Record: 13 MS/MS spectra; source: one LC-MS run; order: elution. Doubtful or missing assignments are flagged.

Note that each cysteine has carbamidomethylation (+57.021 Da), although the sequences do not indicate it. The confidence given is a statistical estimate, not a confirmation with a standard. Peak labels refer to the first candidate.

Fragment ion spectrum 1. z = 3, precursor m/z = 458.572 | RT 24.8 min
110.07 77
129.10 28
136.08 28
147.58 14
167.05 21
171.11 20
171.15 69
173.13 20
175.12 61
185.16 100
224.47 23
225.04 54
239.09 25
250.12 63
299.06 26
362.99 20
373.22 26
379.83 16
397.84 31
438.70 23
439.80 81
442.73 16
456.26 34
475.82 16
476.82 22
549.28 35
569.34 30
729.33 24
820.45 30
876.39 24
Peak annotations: none made
Match: no confident match

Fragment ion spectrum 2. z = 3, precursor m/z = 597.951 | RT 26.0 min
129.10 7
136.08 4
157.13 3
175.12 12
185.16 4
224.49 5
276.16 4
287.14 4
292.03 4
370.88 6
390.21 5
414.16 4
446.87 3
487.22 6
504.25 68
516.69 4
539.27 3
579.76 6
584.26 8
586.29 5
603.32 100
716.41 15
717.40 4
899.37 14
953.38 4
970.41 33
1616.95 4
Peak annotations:
| m/z | ion |
|---|---|
| 175.12 | y1 |
| 276.16 | y2 |
| 390.21 | y4 |
| 487.22 | y6-NH3 |
| 504.25 | y6 |
| 586.29 | y7-NH3 |
| 603.32 | y7 |
Match: MSECPVRKSNVGGGGTR
Match confidence: leaning, 70%
Not ruled out: other, doubtful, 30%

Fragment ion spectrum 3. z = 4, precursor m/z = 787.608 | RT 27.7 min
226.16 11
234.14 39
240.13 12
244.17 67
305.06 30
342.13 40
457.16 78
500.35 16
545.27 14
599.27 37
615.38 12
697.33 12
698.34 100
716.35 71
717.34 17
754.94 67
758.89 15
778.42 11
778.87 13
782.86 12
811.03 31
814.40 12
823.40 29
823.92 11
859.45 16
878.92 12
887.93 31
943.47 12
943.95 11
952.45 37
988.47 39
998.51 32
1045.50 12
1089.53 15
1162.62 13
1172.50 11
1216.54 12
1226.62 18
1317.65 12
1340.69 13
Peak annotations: none made
Match: no peptide assigned

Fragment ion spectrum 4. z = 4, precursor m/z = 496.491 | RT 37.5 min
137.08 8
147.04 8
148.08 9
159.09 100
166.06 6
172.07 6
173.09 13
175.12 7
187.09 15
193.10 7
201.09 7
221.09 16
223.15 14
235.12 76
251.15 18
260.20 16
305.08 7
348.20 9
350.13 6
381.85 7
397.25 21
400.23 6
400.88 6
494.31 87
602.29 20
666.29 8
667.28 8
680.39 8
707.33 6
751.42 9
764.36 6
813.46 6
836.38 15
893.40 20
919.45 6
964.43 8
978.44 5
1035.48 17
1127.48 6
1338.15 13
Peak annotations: none made
Match: not identified

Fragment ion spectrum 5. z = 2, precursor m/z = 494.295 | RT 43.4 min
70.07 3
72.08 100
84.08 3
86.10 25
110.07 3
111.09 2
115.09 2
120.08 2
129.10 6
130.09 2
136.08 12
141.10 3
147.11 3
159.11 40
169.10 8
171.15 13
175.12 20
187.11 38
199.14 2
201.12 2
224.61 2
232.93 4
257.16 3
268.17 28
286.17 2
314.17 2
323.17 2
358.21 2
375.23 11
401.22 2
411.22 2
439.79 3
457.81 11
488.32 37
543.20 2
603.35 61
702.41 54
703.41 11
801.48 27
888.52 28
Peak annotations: none made
Match: unknown

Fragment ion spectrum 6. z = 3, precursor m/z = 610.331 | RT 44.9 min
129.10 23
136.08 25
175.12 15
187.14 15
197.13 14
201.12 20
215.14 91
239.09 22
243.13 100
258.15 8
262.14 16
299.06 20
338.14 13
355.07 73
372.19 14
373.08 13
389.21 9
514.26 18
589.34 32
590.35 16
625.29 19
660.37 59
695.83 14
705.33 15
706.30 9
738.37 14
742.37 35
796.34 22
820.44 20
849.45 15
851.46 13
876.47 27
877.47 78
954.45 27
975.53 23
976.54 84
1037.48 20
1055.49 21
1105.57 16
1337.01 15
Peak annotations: none made
Match: unassigned

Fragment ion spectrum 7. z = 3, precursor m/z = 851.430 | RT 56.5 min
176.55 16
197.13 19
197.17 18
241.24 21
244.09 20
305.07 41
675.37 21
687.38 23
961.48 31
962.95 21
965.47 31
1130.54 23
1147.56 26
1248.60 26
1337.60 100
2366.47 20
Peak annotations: none made
Match: no confident match

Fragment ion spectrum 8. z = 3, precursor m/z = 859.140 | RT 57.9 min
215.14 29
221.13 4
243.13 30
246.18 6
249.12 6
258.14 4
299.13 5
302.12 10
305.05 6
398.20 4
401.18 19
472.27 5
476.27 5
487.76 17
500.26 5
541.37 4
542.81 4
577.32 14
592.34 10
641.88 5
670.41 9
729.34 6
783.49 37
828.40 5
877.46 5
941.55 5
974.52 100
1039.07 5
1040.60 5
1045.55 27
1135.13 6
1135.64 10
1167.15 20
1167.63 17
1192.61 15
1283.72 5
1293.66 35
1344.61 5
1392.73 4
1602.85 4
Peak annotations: none made
Match: not identified

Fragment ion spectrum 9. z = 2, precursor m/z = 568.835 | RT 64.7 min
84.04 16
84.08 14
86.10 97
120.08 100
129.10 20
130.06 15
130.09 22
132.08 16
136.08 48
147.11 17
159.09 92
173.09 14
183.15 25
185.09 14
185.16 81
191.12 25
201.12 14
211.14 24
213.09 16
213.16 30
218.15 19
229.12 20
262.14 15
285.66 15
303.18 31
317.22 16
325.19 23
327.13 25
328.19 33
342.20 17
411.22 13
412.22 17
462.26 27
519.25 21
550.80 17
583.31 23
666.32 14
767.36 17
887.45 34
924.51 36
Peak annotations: none made
Match: unidentified

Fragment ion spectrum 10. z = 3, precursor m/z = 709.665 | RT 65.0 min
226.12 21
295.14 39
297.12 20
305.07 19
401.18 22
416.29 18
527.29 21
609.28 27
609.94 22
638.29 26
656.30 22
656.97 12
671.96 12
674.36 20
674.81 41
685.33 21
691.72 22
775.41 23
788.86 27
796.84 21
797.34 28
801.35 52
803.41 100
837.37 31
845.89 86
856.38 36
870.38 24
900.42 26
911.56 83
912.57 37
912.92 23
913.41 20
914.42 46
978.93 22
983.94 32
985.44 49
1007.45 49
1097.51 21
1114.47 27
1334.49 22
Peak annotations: none made
Match: unknown

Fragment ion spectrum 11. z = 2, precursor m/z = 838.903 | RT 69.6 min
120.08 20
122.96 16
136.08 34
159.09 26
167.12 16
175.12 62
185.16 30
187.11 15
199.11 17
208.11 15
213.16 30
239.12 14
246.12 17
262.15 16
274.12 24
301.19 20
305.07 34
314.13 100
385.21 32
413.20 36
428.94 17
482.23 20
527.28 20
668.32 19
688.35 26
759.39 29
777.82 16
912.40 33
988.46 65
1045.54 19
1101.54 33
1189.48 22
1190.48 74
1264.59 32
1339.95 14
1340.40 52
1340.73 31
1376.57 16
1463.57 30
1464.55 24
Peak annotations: none made
Match: no confident match

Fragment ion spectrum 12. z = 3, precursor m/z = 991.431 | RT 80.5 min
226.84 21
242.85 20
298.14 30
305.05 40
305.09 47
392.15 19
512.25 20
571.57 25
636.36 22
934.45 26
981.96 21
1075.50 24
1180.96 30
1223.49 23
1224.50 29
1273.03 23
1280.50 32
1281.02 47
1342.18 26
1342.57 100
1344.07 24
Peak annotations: none made
Match: unknown

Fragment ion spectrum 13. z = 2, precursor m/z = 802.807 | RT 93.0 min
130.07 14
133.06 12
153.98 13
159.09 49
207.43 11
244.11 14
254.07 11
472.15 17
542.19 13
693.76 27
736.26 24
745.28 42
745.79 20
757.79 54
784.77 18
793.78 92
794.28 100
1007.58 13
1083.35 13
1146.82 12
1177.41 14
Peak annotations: none made
Match: unassigned

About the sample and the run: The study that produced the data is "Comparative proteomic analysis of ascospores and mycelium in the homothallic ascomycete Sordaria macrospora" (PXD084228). The sample comes from Sordaria macrospora. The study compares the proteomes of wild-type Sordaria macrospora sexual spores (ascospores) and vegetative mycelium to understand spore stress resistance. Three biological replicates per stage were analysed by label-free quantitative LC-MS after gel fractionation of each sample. The sample: genotype: wild type; medium: SWG medium. The digest was prepared with trypsin. Instrument used: Q Exactive HF. Fragmentation used: HCD.